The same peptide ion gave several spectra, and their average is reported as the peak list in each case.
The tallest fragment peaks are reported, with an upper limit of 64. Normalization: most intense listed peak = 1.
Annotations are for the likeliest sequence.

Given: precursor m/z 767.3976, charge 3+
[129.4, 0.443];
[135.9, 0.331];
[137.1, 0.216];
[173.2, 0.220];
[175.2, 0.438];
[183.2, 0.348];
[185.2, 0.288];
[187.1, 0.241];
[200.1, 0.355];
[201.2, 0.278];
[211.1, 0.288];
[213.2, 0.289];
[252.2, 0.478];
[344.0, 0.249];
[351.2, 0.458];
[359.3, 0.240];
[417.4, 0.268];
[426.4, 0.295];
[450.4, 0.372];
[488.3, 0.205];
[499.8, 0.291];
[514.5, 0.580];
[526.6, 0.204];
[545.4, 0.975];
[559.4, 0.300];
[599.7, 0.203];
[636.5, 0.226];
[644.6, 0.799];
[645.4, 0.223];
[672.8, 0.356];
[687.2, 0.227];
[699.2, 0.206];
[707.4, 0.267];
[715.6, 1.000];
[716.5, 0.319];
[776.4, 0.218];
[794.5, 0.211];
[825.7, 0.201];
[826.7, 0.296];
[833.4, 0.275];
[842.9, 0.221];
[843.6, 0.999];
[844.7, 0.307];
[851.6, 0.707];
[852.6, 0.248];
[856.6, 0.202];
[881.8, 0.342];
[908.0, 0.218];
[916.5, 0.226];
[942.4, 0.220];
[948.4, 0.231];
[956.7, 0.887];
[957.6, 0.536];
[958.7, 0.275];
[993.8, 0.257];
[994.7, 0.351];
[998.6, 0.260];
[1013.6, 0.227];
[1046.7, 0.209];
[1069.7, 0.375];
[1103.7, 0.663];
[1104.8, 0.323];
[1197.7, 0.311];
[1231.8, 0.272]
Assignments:
175.2,y1 +R
359.3,y3 +LA
488.3,y4 +E
545.4,y5 +G
644.6,y6 +V
715.6,y7 +A
843.6,y8 +Q
956.7,y9 +L
1103.7,y10 +F
1231.8,y11 +Q
252.2,b2 +NH
351.2,b3 +V
450.4,b4 +V
636.5,b6 +AD
794.5,b8 +GT
851.6,b9 +G
426.4,b9++
998.6,b10 +F
499.8,b10++
1069.7,b11 +A
1197.7,b12 +Q
599.7,b12++
672.8,b13++ +F
776.4,b8-H2O
526.6,b11-H2O++
833.4,b9-H2O or y16++
645.4,y6 13C
716.5,y7 13C
844.7,y8 13C
852.6,b9 13C
957.6,y9 13C
1104.8,y10 13C
Candidate: NHVVADGTGFAQFLQAVGELAR, firm
PTMs: none | Formula: C102H158N30O31 | Calculated monoisotopic mass: 2299.1709 Da | Bond coverage: 17 of 21 | Order taken from the database: N1-H2, A5-D6, G7-T8, L20-A21

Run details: Source organism: Zea mays. Dissociation method: HCD. Fragment masses are of low resolution, good to about 0.5 m/z.